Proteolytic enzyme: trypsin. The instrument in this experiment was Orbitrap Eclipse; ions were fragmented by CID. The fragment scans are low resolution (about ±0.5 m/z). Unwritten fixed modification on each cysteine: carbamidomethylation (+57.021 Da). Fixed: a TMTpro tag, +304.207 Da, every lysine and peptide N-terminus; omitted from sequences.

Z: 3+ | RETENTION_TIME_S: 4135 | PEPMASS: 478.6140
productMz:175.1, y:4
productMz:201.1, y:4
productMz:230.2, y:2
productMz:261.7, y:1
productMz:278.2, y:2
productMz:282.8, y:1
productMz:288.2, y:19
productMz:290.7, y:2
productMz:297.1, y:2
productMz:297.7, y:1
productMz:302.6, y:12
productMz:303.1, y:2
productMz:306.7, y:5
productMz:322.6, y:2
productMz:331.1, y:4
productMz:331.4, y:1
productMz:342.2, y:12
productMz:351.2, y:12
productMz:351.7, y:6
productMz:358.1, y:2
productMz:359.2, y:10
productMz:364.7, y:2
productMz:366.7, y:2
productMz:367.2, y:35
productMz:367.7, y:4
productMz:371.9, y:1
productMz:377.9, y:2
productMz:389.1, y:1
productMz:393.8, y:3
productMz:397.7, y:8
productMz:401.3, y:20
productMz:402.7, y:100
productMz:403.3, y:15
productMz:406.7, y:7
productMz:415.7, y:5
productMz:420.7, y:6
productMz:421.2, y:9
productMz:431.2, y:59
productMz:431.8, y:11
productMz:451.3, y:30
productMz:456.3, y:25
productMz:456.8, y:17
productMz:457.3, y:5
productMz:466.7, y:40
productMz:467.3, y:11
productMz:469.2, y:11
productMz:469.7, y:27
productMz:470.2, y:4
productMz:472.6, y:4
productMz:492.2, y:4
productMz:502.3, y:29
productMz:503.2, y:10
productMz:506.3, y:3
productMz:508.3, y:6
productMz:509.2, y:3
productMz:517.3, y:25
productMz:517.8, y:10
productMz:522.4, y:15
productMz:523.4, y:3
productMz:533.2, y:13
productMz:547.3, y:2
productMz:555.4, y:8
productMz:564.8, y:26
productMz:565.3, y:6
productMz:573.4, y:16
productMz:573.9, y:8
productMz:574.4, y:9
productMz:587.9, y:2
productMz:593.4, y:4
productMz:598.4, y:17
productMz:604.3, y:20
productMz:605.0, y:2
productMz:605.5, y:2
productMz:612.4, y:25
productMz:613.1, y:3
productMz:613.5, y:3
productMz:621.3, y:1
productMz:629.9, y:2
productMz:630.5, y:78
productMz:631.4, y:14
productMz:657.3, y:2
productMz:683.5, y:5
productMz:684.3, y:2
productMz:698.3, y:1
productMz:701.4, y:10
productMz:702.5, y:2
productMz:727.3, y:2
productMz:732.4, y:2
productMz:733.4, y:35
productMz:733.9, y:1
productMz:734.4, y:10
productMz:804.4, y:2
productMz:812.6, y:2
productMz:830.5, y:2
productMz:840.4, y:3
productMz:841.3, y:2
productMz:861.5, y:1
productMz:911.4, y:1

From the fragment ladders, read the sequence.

The neutral mass of the precursor (m/z 478.6140, 3+) is 1432.820 Da.

y ladder from the C-terminus, baseline water + proton = 19.018:
y1 175.1: +156.1 = R
y2 288.2: +113.1 = L/I
y3 401.3: +113.1 = L/I
y4 502.3: +101.0 = T
y5 573.4: +71.1 = A
y(n) 701.4: +128.0 = a mass that would fit Q, or A + G
y(n) 830.5: +129.1 = E
From the last y ion up to MH+: 603.3 = a mass that would fit L/I + W, after taking off the terminal +304.21

For the b series, read from the N-terminus and start from a proton (1.007):
b2 533.2: +532.2 = a mass that would fit D + L/I, or E + V, or M + P, or N + N, after taking off the terminal +304.21
b3 604.3: +71.1 = A
b4 733.4: +129.1 = E
b5 804.4: +71.0 = A
b6 861.5: +57.1 = G

Sequence with mass gaps: <532.2>AEAGATLLR. Leu and Ile weigh the same, so both are written L.

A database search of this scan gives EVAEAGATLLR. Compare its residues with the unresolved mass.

532.2 Da is [+304.2071]-EV, whose residues add up to 532.318.
Its calculated mass is 1432.821 Da, and the precursor gives 1432.820.

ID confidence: almost certain
What each peak is: 402.7 -> b5++; 630.5 -> b10++ or y6; 431.2 -> b6++; 466.7 -> b7++; 733.4 -> b4; 367.2 -> b4++; 451.3 -> y9++; 502.3 -> y4; 564.8 -> b9-H2O++; 612.4 -> y6-H2O; 517.3 -> b8++; 401.3 -> y3; 604.3 -> b3; 288.2 -> y2; 573.4 -> y5; 533.2 -> b2; 342.2 -> y7-H2O++; 351.2 -> y7++; 503.2 -> y4 13C; 701.4 -> y7; 573.9 -> b9++; 555.4 -> y5-H2O; 683.5 -> y7-H2O; 415.7 -> y8++; 175.1 -> y1; 393.8 -> b5-H2O++; 702.5 -> y7 13C; 684.3 -> y7-H2O 13C; 804.4 -> b5; 830.5 -> y8; 861.5 -> b6